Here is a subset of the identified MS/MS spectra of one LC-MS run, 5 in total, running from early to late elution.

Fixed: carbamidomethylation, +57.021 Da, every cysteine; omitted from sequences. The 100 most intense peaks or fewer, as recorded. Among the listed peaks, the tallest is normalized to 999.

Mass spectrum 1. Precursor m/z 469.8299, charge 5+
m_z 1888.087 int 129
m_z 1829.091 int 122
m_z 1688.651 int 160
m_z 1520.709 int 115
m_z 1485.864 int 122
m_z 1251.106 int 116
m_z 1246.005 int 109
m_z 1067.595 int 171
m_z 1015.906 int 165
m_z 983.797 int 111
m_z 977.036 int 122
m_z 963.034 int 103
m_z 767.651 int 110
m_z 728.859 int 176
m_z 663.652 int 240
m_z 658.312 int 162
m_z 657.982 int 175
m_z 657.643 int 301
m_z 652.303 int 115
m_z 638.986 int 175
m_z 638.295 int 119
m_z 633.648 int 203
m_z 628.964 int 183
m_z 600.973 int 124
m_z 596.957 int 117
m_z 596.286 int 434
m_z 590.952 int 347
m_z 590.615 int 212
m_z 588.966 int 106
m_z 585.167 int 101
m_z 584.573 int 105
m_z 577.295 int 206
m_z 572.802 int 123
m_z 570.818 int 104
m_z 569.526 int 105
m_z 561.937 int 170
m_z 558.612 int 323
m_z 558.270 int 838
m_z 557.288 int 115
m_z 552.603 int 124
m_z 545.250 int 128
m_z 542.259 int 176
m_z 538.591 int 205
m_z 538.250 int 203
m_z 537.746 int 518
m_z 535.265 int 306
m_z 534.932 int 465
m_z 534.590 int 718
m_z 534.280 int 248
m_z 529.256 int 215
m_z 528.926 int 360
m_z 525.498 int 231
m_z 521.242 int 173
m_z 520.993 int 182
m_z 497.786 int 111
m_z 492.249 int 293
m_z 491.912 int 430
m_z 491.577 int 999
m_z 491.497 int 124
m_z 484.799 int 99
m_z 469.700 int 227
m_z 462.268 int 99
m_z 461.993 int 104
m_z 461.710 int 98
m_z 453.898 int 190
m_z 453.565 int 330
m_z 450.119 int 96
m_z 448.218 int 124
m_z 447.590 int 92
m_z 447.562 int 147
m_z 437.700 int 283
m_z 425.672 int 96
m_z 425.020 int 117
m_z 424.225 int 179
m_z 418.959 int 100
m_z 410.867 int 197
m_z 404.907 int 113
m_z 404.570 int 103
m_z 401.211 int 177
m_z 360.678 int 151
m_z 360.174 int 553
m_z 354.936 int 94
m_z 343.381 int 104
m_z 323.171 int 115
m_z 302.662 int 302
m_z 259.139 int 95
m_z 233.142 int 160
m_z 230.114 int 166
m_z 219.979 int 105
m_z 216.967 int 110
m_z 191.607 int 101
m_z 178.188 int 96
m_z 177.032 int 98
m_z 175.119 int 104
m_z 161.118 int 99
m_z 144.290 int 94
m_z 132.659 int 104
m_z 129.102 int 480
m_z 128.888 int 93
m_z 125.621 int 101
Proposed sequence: KTQSNNAENKRPEEDRESGR
Certainty: very high
Explained peaks: 175.119 y1, 448.218 y4, 302.662 y5++, 360.174 y6++, 537.746 y9++, 410.867 y10+++, 453.565 y11+++, 491.577 y12+++, 534.590 y13+++, 596.286 y15+++, 558.270 b10++, 542.259 b5-NH3, 360.678 y6++ M+1, 453.898 y11+++ M+1, 491.912 y12+++ M+1, 492.249 y12+++ M+2, 538.250 y9++ M+1

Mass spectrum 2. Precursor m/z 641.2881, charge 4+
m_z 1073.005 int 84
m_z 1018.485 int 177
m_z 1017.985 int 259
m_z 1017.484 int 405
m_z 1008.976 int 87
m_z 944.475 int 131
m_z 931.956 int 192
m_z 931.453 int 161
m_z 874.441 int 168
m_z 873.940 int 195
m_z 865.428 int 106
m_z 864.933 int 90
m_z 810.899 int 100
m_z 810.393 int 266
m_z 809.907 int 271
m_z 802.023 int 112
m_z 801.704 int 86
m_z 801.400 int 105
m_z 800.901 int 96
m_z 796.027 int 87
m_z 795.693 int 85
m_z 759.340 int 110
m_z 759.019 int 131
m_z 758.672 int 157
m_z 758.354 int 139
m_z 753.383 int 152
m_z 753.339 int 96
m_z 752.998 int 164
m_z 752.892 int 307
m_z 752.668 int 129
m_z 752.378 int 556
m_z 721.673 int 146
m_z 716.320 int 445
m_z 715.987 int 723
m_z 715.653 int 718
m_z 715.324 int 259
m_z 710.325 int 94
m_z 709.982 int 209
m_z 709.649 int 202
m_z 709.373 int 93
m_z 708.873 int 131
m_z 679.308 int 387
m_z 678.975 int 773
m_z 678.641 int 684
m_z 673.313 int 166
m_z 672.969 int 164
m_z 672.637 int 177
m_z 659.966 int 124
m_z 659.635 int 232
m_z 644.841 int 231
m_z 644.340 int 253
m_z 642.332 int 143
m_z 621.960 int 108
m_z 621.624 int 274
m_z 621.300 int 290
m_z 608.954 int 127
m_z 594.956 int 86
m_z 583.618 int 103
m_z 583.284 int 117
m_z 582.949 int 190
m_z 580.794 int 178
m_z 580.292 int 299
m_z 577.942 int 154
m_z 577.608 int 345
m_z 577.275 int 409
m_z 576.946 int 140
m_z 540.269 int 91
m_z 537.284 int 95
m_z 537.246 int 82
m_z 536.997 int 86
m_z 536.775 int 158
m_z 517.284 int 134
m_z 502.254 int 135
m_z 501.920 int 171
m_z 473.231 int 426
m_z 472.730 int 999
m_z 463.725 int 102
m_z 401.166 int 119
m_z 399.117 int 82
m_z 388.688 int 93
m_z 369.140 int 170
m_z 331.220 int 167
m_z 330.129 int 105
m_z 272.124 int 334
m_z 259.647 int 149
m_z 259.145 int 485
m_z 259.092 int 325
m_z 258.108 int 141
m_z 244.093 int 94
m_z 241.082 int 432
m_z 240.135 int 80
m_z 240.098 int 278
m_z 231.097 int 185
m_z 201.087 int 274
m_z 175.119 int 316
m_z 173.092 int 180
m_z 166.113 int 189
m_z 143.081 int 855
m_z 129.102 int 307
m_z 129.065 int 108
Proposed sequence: AAEEQGDDQDSEKSKPAGSDGERR
Certainty: very high
Explained peaks: 175.119 y1, 331.220 y2, 166.113 y2++, 517.284 y4, 259.145 y4++, 388.688 y7++, 472.730 y9++, 536.775 y10++, 580.292 y11++, 644.340 y12++, 752.378 y14++, 501.920 y14+++, 540.269 y15+++, 582.949 y16+++, 621.300 y17+++, 659.635 y18+++, 678.641 y19+++, 143.081 b2, 272.124 b3, 401.166 b4, 758.354 y7-H2O, 759.340 y7-NH3, 463.725 y9-H2O++, 129.065 internal AG, 173.092 internal AE-CO, 201.087 internal AE, 231.097 internal EE-CO, 240.098 internal EQ-H2O, 241.082 internal EE-H2O, 244.093 internal DQ, 258.108 internal EQ, 259.092 internal EE, 330.129 internal AEE, 259.647 y4++ M+1, 473.231 y9++ M+1, 502.254 y14+++ M+1, 580.794 y11++ M+1, 583.284 y16+++ M+1, 583.618 y16+++ M+2, 644.841 y12++ M+1, 659.966 y18+++ M+1, 678.975 y19+++ M+1, 679.308 y19+++ M+2

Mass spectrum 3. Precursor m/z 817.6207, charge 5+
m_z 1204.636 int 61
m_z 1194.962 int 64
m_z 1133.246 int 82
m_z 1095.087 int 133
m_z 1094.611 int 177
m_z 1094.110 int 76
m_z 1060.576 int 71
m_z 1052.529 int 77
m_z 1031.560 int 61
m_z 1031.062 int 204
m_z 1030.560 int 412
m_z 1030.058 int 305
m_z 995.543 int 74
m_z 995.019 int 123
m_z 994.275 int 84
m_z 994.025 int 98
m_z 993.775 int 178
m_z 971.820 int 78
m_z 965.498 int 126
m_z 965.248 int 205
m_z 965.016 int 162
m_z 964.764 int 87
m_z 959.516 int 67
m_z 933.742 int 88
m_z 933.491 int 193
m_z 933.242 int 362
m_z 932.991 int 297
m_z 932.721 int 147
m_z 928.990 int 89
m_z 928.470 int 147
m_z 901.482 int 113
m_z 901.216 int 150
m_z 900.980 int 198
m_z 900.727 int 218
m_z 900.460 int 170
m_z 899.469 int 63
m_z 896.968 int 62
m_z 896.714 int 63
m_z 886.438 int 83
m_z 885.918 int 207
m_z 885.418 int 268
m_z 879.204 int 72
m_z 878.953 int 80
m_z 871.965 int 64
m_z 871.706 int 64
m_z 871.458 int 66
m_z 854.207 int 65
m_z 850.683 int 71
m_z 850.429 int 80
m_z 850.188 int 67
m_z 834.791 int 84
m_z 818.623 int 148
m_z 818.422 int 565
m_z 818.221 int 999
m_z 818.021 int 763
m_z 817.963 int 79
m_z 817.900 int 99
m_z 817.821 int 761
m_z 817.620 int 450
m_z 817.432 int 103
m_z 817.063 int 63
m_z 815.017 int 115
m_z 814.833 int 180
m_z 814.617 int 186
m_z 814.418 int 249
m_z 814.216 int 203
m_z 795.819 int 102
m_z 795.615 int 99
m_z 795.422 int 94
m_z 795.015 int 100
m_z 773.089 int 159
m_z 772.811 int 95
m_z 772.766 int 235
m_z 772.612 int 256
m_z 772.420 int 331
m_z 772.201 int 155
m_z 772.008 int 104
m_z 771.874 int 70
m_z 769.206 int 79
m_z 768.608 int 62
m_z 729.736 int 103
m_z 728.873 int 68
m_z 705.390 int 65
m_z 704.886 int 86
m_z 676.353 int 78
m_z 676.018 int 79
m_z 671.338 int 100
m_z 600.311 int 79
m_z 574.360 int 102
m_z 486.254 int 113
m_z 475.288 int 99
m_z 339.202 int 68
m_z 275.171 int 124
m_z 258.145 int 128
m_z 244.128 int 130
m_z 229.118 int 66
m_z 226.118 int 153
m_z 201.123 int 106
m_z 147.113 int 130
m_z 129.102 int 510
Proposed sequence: LDKENALDRAEQAEADKKAAEDRSKQLEDELVSLQK
Certainty: high
Explained peaks: 147.113 y1, 275.171 y2, 475.288 y4, 574.360 y5, 1030.058 y18++, 729.736 y19+++, 772.420 y20+++, 229.118 b2, 486.254 b4, 600.311 b5, 671.338 b6, 885.418 b16++, 676.018 b18+++, 928.470 b25+++, 129.102 y1-H2O, 258.145 y2-NH3, 339.202 b3-H2O, 201.123 a2, 814.216 parent-NH3^5, 817.620 parent^5, 676.353 b18+++ M+1, 814.418 parent-NH3^5 M+1, 814.617 parent-NH3^5 M+2, 817.821 parent^5 M+1, 818.021 parent^5 M+2, 818.221 parent^5 M+3, 885.918 b16++ M+1, 1030.560 y18++ M+1, 1031.062 y18++ M+2, 1031.560 y18++ M+3

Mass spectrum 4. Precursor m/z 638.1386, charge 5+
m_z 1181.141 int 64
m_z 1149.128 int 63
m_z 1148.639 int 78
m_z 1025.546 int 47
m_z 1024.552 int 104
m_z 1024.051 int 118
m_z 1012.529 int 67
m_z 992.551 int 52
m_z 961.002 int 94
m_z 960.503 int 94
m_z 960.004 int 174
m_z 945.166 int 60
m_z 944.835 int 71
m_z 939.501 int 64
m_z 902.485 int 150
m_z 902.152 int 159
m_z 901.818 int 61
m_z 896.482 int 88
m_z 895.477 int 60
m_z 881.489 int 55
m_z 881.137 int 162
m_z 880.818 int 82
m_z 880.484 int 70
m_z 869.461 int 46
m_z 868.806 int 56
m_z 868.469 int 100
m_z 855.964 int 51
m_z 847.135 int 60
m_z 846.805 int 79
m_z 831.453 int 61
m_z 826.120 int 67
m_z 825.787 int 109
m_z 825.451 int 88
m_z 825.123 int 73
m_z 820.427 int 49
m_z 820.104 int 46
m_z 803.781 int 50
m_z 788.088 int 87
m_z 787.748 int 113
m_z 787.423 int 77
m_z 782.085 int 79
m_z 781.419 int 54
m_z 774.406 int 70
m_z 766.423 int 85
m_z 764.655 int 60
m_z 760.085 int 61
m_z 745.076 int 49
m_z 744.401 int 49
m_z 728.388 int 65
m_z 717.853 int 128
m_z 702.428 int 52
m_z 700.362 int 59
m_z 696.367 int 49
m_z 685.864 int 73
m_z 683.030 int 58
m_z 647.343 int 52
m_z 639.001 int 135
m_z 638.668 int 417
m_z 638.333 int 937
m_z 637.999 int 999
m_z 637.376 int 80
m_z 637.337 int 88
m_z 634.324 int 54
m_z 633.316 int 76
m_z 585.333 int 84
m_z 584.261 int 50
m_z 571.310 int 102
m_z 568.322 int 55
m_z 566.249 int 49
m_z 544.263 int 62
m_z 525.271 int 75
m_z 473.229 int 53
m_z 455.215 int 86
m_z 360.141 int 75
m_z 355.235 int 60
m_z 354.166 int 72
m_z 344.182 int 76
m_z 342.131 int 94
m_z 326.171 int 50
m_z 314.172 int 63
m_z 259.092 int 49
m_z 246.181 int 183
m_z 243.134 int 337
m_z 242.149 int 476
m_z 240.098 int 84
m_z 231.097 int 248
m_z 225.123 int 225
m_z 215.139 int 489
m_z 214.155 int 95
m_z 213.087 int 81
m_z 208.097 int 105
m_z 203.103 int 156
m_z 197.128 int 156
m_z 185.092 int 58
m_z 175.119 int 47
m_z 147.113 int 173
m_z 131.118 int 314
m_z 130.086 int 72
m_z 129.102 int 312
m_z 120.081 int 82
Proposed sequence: LQLETEIEALKEELLFM(+15.99)KKNHEEEVK
Certainty: very high
Explained peaks: 147.113 y1, 246.181 y2, 633.316 y5, 1012.529 y8, 717.853 y11++, 774.406 y12++, 895.477 y14++, 960.004 y15++, 683.030 y16+++, 744.401 y18+++, 787.423 y19+++, 825.123 y20+++, 901.818 y22+++, 944.835 y23+++, 242.149 b2, 355.235 b3, 585.333 b5, 820.427 b14++, 1024.051 b17++, 129.102 y1-H2O, 130.086 y1-NH3, 685.864 y11-CH4SO++, 225.123 b2-NH3, 696.367 b6-H2O, 868.469 b15-NH3++, 214.155 a2, 314.172 internal IEA, 342.131 internal ETE-H2O, 344.182 internal LET, 360.141 internal ETE, 473.229 internal LETE, 120.081 F immonium, 634.324 y5 M+1, 825.451 y20+++ M+1, 825.787 y20+++ M+2, 826.120 y20+++ M+3, 902.152 y22+++ M+1, 902.485 y22+++ M+2, 945.166 y23+++ M+1, 960.503 y15++ M+1, 961.002 y15++ M+2, 1024.552 b17++ M+1

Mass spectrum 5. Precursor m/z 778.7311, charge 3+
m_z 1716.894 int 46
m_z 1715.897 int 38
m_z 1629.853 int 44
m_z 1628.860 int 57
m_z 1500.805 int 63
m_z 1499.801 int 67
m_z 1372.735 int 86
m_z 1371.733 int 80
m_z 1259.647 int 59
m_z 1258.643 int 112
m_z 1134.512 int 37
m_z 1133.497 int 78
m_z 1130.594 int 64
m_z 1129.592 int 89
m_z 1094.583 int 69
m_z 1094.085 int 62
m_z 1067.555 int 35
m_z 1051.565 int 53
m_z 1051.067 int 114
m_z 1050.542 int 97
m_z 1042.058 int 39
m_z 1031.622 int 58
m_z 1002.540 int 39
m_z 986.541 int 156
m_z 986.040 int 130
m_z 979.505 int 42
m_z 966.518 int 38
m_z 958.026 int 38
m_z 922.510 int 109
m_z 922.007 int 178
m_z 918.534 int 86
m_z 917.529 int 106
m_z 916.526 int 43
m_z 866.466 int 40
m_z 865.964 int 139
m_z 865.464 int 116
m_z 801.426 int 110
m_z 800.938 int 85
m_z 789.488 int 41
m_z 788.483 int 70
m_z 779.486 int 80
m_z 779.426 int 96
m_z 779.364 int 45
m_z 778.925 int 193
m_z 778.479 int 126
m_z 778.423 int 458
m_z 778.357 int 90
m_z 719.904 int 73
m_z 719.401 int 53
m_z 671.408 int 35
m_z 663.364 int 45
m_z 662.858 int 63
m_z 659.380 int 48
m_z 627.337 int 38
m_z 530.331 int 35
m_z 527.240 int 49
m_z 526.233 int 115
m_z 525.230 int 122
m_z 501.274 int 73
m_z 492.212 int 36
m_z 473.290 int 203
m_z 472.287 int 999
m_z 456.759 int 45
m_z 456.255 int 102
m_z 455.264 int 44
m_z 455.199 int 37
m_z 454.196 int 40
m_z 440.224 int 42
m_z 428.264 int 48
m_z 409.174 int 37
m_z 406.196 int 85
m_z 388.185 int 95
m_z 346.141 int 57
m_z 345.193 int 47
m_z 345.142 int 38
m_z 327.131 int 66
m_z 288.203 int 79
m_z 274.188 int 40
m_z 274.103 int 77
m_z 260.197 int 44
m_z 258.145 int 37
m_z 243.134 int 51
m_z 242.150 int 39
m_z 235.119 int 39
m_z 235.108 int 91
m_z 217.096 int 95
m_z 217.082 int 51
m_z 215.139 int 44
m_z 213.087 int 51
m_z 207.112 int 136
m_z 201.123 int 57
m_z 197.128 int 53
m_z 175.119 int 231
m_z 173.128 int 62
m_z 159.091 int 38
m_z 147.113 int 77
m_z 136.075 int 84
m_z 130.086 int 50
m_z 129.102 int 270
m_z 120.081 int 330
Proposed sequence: FSEGALEYLANLDRAPDPTVR
Certainty: very high
Explained peaks: 175.119 y1, 274.188 y2, 472.287 y4, 456.255 y8++, 627.337 y11++, 662.858 y12++, 719.401 y13++, 800.938 y14++, 865.464 y15++, 922.007 y16++, 986.040 y18++, 1050.542 y19++, 235.108 b2, 492.212 b5, 455.264 y4-NH3, 217.096 b2-H2O, 346.141 b3-H2O, 207.112 a2, 242.150 internal GAL, 274.103 internal SEG, 345.142 internal SEGA, 120.081 F immonium, 136.075 Y immonium, 456.759 y8++ M+1, 473.290 y4 M+1, 663.364 y12++ M+1, 719.904 y13++ M+1, 865.964 y15++ M+1, 866.466 y15++ M+2, 922.510 y16++ M+1, 986.541 y18++ M+1

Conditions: Taxon: Homo sapiens. Conditions of this sample: clinical group: histologically normal; time: fetal; material: gut; extract: basic reversed-phase peptide fractionation; method: basic reversed-phase fractionation, LTQ Orbitrap Elite; fraction: 14. Proteins were subjected to digestion with trypsin. The peptide ions were fragmented by HCD.